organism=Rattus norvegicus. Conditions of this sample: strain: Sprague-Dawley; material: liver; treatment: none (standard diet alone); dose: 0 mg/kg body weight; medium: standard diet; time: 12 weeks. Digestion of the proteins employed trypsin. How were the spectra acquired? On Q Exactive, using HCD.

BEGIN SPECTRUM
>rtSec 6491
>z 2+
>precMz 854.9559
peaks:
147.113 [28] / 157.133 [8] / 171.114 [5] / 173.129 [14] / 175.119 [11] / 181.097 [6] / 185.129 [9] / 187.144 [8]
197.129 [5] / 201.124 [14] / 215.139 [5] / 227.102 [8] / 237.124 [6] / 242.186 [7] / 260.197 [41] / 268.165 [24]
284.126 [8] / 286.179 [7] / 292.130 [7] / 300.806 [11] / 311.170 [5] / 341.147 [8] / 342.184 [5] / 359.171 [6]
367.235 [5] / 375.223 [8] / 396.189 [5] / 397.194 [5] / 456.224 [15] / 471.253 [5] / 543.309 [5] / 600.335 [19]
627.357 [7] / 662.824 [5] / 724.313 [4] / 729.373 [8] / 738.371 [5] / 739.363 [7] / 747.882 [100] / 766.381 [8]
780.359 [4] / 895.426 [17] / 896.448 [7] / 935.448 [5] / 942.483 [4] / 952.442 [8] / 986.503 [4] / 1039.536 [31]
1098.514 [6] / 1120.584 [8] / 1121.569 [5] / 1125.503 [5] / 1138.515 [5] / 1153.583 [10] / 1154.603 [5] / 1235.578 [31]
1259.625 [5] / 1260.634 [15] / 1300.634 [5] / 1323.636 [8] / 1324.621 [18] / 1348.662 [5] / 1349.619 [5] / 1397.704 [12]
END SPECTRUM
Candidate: LTPPFNPNVEGPADLK - strong, 90%
Chemical formula: C78H121N19O24; Monoisotopic mass: 1707.8832 Da; Precursor error: +8.2 ppm; Intensity explained: 48%; Source protein: Serine/threonine-protein kinase Sgk2 (Sgk2, Q8R4U9); Position in protein: 305-320; Taxon: Rattus norvegicus; Precursor neutral mass: 1707.897 Da; Residues whose order the peaks leave open: L1-T2, P4-F5, N8-V9, P12-A13
Labelled peaks:
ion	m/z
y1	147.113
a2	187.144
b2-H2O	197.129
b2	215.139
y2-H2O	242.186
y2	260.197
int PNV	311.170
int GPAD	341.147
int PFN	359.171
y3	375.223
int PPFN	456.224
y5	543.309
y6	600.335
y7	729.373
y14-NH3 2+	739.363
y14 2+	747.882
y9	942.483
y10	1039.536
y11	1153.583
y13	1397.704